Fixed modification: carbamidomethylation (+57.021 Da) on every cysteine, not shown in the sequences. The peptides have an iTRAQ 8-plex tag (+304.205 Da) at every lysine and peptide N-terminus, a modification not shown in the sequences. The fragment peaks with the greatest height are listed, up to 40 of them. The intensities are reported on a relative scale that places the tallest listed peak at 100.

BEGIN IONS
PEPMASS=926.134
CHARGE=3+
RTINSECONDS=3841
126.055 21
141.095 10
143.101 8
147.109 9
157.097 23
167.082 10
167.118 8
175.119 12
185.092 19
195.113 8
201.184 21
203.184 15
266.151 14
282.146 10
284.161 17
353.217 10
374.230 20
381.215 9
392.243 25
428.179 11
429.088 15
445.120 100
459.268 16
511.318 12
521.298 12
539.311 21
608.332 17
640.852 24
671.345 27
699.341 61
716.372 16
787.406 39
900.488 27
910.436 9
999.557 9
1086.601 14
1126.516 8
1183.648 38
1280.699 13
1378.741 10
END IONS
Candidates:
#1 SFCPGGTDSVSPPPSVIAQENLGR (confident)
Theoretical neutral mass: 2775.3804 Da
Matched intensity: 67%
Cleavages seen: 14 of 23
Protein match: (E3-independent) E2 ubiquitin-conjugating enzyme (Ube2o, A0A8I6A0W6)
Residues: 310-333
Precursor neutral mass: 2775.380 Da
Order not shown by the fragments: P4-G6, T7-D8, S9-P12, Q19-E20, N21-G23
Marked peaks: 157.097 (int SP-CO), 167.082 (int SP-H2O), 167.118 (int PP-CO), 175.119 (y1), 185.092 (int SP), 195.113 (int PP), 266.151 (int VSP-H2O), 282.146 (int SPP), 284.161 (int VSP), 381.215 (int VSPP), 392.243 (b1), 428.179 (int PGGTD), 459.268 (y4), 511.318 (a2), 521.298 (b2-H2O), 539.311 (b2), 640.852 (y12^2), 671.345 (a3), 699.341 (b3), 716.372 (y6), 787.406 (y7), 900.488 (y8), 910.436 (b6), 999.557 (y9), 1086.601 (y10), 1126.516 (b8), 1183.648 (y11), 1280.699 (y12)

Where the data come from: Sample source (organism): Rattus rattus. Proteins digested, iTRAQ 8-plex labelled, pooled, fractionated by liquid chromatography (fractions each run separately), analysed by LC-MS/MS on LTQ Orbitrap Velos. Conditions of this sample: material: INS-1E insulinoma cells; strain: INS-1E. Proteolysis was carried out with trypsin. Instrument: LTQ Orbitrap Velos; fragmentation: HCD.